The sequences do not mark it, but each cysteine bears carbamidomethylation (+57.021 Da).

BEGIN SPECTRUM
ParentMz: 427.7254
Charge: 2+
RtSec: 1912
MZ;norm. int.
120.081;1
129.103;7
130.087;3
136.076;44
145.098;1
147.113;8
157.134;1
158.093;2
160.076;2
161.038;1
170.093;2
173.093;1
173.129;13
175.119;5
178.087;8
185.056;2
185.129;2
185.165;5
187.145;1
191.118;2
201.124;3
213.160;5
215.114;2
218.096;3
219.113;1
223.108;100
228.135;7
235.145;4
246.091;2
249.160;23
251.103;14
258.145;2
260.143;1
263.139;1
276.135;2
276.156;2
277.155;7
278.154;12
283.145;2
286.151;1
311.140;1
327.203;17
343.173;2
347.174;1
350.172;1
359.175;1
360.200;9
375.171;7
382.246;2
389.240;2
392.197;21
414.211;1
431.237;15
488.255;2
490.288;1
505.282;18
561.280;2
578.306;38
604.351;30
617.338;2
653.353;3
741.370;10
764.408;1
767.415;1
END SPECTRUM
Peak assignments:
y(1)-H2O 129.10
y(1)-NH3 130.09
immonium Y 136.08
y(1) 147.11
VI-CO internal 185.17
VI internal 213.16
NM-CO internal 218.10
a(2) 223.11
IN internal 228.14
YV-CO internal 235.15
NM internal 246.09
b(2) 251.10
y(2)-H2O 260.14
YV internal 263.14
y(2) 278.15
VIN internal 327.20
b(3) 350.17
INM internal 359.18
y(3)-NH3 375.17
y(3) 392.20
y(4)-NH3 488.26
y(4) 505.28
y(5) 604.35
y(6) 767.42
Call: SYVINMK (prob. 99%)
Modified residues: none
Chemical formula: C38H63N9O11S
Calculated monoisotopic mass: 853.4368 Da
Precursor error: -0.6 ppm
Backbone bonds with an ion: 6 of 6
Neutral mass: 853.436 Da

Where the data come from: The study covers Sulfurospirillum multivorans and Sulfurospirillum cavolei NBRC 109482. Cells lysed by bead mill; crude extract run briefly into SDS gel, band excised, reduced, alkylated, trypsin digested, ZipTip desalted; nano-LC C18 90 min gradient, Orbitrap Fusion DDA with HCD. Recorded for this sample: material: cells; extract: crude extract, short SDS gel cleanup. The protease here was trypsin. Recorded with HCD fragmentation (instrument: Orbitrap Fusion).